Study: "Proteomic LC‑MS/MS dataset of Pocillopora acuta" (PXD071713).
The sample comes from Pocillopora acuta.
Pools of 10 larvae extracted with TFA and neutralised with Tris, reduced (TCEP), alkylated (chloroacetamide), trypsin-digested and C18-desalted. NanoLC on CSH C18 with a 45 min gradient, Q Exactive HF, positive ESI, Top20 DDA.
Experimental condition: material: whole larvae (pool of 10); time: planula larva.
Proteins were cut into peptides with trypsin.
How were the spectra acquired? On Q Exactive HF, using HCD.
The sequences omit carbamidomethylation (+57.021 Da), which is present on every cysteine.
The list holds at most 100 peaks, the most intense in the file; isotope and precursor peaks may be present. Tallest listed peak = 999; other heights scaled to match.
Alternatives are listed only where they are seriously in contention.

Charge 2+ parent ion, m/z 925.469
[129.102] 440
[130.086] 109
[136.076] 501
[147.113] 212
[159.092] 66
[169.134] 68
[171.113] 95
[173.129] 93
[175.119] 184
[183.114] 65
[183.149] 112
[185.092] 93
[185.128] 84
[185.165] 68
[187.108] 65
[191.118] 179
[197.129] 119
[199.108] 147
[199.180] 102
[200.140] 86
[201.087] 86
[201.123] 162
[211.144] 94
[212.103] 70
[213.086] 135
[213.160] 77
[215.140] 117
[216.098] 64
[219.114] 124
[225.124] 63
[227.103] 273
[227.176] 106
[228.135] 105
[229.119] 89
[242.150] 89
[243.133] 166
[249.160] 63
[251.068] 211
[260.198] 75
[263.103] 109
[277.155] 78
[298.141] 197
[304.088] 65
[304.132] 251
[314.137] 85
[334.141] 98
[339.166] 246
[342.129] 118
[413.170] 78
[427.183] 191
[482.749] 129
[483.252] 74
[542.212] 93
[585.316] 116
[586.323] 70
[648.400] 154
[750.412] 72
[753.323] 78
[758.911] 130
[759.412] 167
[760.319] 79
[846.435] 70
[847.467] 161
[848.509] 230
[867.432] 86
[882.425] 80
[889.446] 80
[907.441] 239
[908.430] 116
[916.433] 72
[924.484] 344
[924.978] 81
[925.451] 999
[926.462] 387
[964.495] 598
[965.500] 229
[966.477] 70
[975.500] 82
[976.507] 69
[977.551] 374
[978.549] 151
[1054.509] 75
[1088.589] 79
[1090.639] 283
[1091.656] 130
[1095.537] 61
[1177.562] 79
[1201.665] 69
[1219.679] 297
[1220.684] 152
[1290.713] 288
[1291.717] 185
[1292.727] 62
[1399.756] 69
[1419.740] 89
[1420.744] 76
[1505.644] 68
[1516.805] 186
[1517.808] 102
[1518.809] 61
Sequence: AFDPEAEIESLTSSLLK, highly likely, 90%
Modified residues: none; Molecular formula: C82H132N18O30; Calculated mass: 1848.9357 Da; Backbone bonds with an ion: 10 of 16; Precursor neutral mass: 1848.923 Da; Residues whose order the peaks leave open: A1-F2, P4-E5, S10-L11, T12-L15
Peak assignments: [(129.102, "y1-H2O"), (977.551, "y9"), (1219.679, "y11"), (1290.713, "y12"), (1090.639, "y10"), (848.509, "y8"), (147.113, "y1"), (298.141, "PEA internal"), (427.183, "PEAE internal"), (1516.805, "y14"), (1291.717, "y12 M+1"), (191.118, "a2"), (759.412, "y14++ M+1"), (648.400, "y6"), (1220.684, "y11 M+1"), (978.549, "y9 M+1"), (758.911, "y14++"), (219.114, "b2"), (342.129, "DPE internal"), (130.086, "y1-NH3"), (1517.808, "y14 M+1"), (334.141, "b3"), (760.319, "b7"), (413.170, "DPEA internal"), (260.198, "y2"), (1201.665, "y11-H2O"), (1292.727, "y12 M+2"), (1518.809, "y14 M+2")]